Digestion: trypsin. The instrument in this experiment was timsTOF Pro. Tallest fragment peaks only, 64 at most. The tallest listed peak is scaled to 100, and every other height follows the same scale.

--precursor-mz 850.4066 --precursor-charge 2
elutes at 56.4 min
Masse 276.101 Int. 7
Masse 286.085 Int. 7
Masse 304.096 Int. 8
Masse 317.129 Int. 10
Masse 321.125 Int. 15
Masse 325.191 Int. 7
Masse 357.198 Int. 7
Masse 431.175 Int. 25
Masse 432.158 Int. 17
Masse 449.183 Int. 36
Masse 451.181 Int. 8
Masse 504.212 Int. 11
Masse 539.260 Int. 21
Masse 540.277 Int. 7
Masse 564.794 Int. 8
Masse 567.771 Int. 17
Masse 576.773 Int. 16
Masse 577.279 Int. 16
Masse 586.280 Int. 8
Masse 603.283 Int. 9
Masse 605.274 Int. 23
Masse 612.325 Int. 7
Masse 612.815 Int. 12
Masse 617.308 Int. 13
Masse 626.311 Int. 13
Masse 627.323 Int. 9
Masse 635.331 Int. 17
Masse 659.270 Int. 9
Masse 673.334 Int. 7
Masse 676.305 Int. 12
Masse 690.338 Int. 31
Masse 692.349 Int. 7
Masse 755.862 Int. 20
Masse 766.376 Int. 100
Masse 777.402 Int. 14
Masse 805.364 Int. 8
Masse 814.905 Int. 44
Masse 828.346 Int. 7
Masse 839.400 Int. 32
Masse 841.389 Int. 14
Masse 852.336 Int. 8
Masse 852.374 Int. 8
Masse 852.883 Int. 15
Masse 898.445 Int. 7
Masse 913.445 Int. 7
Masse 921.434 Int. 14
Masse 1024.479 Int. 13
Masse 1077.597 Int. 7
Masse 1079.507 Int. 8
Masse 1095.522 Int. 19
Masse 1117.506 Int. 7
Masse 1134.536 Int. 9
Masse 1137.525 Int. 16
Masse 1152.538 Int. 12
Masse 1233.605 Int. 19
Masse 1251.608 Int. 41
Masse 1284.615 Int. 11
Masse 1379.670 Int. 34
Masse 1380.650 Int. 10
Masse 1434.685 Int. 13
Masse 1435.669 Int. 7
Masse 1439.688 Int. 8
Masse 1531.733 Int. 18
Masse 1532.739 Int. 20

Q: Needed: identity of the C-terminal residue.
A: Asparagine (N)

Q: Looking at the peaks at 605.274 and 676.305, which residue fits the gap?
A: A gap of 71.031 fits alanine (A), residue mass 71.037.

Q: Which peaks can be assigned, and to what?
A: 321.125: y3 +MGN, 449.183: y4 +Q, 605.274: y6 +GV, 676.305: y7 +A, 304.096: b2 +EC(+71.04), 504.212: b4 +IS, 603.283: b5 +V, 839.400: b7 +HV, 1024.479: b9 +GQ, 1095.522: b10 +A, 1152.538: b11 +G, 576.773: b11^2+, 1251.608: b12 +V, 626.311: b12^2+, 1379.670: b13 +Q, 690.338: b13^2+, 755.862: b14^2+ +M, 432.158: y4-17, 659.270: y7-17, 286.085: b2-18, 539.260: b10-18^2+, 1134.536: b11-18, 567.771: b11-18^2+, 1233.605: b12-18, 617.308: b12-18^2+, 276.101: a2, 841.389: prec-18^2+, 317.129: int. QMG, 577.279: b11^2+ 13C

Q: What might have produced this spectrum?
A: EC(+71.04)ISVHVGQAGVQMGN [0.99]

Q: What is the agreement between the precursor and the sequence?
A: The expected m/z is 850.3982, making the error +9.9 ppm.

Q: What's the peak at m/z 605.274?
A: Assignment for m/z 605.274: y6, i.e. the last 6 residues (GVQMGN), charge 1+.

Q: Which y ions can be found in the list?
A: y3, y4, y6 and y7.

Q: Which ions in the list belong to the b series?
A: b2, b4, b5, b7, b9, b10, b11, b12, b13 and b14.